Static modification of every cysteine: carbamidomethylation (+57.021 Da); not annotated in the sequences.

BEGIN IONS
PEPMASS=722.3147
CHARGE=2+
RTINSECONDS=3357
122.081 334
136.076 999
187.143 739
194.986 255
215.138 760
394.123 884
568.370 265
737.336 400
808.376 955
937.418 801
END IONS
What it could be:
  YDDLEAGTSTSER (prob. 90%)
Explained intensity: 63%
Bonds covered: 4 of 12
Protein: PDZ domain-containing protein (THAPSDRAFT_21595, B8BWS4)
Observed mass: 1442.615 Da
Residues whose order the peaks leave open: Y1-D3, G7-R13
Fragment ions: imm. Y (136.076), b3 (394.123), y7 (737.336), y8 (808.376), y9 (937.418)

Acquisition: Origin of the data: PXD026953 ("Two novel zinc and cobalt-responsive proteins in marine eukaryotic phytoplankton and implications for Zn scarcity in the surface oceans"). The sample: organism: Thalassiosira pseudonana; strain: CCMP1335; material: whole cells; treatment: zinc added (no cobalt); time: log phase; medium: EDTA-buffered trace metal seawater medium. Protease: trypsin. The instrument in this experiment was Q Exactive.